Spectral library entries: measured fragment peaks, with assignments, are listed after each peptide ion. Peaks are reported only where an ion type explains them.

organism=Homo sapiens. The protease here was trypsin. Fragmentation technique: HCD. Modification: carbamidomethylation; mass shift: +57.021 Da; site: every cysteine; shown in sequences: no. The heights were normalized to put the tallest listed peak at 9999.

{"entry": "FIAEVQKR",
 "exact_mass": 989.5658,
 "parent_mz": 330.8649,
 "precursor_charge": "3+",
 "msms": [[120.083, 9999, "immonium F"], [157.135, 909, "int. IA-CO"], [173.094, 2044, "int. AE-CO"], [175.121, 2000, "y1"], [185.130, 858, "int. IA"], [201.090, 2034, "int. AE"], [233.168, 3028, "a2"], [303.218, 937, "y2"], [314.175, 351, "int. IAE"], [321.194, 460, "y5-H2O++"], [365.719, 1095, "y6++"], [414.250, 212, "y3-NH3"], [431.278, 2452, "y3"], [513.321, 787, "y4-NH3"], [530.348, 3973, "y4"], [659.392, 2172, "y5"], [730.431, 1758, "y6"]]}
Certainty: 99%

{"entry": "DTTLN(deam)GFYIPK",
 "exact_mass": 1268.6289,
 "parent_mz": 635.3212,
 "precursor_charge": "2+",
 "msms": [[120.081, 785, "immonium F"], [129.102, 1197, "y1-H2O"], [130.086, 540, "y1-NH3"], [136.075, 739, "immonium Y"], [147.113, 1492, "y1"], [187.144, 3313, "int. TL-CO"], [189.087, 2549, "a2"], [197.129, 368, "int. TL-H2O"], [199.071, 3098, "b2-H2O"], [215.139, 911, "int. TL"], [217.082, 1373, "b2"], [226.155, 1476, "y2-H2O"], [244.165, 9999, "y2"], [300.119, 7631, "b3-H2O"], [311.138, 359, "int. FY"], [318.129, 1028, "b3"], [320.123, 1478, "int. N(deam)GF"], [357.249, 1122, "y3"], [413.201, 648, "b4-H2O"], [483.187, 2778, "int. N(deam)GFY"], [724.403, 755, "y6"], [839.428, 6469, "y7"], [952.512, 2242, "y8"], [1053.562, 1028, "y9"]]}
Certainty: 99%